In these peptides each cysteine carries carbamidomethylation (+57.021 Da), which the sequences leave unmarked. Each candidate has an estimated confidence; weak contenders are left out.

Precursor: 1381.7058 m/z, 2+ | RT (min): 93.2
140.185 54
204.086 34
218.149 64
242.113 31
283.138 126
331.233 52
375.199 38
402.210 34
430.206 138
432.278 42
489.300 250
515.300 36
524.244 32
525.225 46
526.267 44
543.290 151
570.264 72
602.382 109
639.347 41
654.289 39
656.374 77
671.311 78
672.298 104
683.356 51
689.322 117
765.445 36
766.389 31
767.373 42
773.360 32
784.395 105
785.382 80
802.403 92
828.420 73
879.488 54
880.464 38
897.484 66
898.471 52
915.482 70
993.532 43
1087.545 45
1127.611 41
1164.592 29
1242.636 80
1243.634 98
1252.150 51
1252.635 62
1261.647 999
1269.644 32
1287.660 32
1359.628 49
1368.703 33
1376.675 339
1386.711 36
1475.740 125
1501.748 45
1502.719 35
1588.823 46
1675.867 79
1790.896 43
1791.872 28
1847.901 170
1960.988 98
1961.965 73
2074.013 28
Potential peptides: {"TSAPANFILGDSLVDPGNNNYIGTLAK": "almost certain, 99%"}
Modified residues: none
Elemental formula: C122H192N32O41
Theoretical neutral mass: 2761.3923 Da
Precursor mass error: +1.7 ppm
Intensity explained: 81%
Bond coverage: 19 of 26
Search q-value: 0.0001
Observed mass: 2761.397 Da
Annotation: 218.149 y2, 242.113 b3-H2O, 283.138 int. PAN, 331.233 y3, 375.199 int. NFI, 430.206 int. PANF, 432.278 y4, 489.300 y5, 524.244 b6-H2O, 525.225 b6-NH3, 543.290 int. PANFI, 602.382 y6, 656.374 int. PANFIL, 671.311 b7-H2O, 672.298 b7-NH3, 689.322 b7, 765.445 y7, 784.395 b8-H2O, 785.382 b8-NH3, 802.403 b8, 879.488 y8, 897.484 b9-H2O, 898.471 b9-NH3, 915.482 b9, 993.532 y9, 1087.545 b11, 1164.592 y11, 1243.634 y12-H2O, 1252.150 y24^2, 1261.647 y12, 1269.644 b13-H2O, 1287.660 b13, 1368.703 b14-H2O, 1376.675 y13, 1386.711 b14, 1475.740 y14, 1501.748 b15, 1588.823 y15, 1675.867 y16, 1790.896 y17, 1847.901 y18, 1960.988 y19

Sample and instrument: Source species: Marchantia polymorpha. Sample conditions: run type: fraction series; material: thallus with rhizoids; pooled conditions: Tak-1, Tak-2, Mpfer-1, Mpmri-1; extract: strong cation exchange fractionation; fraction: SCX fraction 5. For digestion, trypsin was used. MS/MS on Q Exactive Plus, fragmentation by HCD.